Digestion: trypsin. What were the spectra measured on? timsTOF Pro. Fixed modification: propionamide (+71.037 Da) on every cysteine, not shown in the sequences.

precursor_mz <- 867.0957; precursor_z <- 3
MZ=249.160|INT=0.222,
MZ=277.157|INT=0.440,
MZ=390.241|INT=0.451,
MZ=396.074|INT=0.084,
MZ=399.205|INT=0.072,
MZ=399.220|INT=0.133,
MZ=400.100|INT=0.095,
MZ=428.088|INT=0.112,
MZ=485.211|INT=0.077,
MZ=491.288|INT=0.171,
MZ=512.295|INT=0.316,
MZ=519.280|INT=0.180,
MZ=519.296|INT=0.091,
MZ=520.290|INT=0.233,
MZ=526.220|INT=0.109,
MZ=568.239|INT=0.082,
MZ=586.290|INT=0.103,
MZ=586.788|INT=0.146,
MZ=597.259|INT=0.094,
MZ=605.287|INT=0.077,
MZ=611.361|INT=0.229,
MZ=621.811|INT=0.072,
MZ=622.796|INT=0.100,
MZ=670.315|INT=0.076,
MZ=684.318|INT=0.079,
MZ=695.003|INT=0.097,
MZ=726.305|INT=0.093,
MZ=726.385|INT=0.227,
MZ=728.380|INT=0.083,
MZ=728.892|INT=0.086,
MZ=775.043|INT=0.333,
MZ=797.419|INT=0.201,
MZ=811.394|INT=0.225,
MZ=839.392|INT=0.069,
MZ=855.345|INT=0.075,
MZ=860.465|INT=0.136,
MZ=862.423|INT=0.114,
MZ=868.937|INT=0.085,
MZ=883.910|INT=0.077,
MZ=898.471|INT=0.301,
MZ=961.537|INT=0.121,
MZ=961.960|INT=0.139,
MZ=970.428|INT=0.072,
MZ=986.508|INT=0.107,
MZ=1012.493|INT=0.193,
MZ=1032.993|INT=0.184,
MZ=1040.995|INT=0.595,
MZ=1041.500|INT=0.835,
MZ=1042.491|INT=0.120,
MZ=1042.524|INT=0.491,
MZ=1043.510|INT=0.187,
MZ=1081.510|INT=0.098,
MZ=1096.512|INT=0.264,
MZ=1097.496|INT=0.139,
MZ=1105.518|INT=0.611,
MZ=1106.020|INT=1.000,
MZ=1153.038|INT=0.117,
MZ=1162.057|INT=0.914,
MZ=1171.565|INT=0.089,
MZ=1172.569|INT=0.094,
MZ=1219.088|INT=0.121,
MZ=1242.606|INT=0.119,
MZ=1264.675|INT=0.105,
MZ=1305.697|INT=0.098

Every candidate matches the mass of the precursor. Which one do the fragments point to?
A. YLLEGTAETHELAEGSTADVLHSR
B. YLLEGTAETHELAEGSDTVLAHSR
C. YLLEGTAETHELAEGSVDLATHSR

The answer is A.

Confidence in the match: high
Peak identities:
mz,ion
399.205,y3
512.295,y4
611.361,y5
726.385,y6
797.419,y7
399.220,y7²⁺
898.471,y8
1042.524,y10
1171.565,y11
586.290,y11²⁺
1242.606,y12
621.811,y12²⁺
811.394,y15²⁺
961.960,y18²⁺
1012.493,y19²⁺
1040.995,y20²⁺
1105.518,y21²⁺
1162.057,y22²⁺
775.043,y22³⁺
277.157,b2
390.241,b3
519.280,b4
622.796,b11²⁺
1096.512,y21-H2O²⁺
1153.038,y22-H2O²⁺
249.160,a2
491.288,a4
586.788,y11²⁺+i
1041.500,y20²⁺+i
1106.020,y21²⁺+i
1172.569,y11+i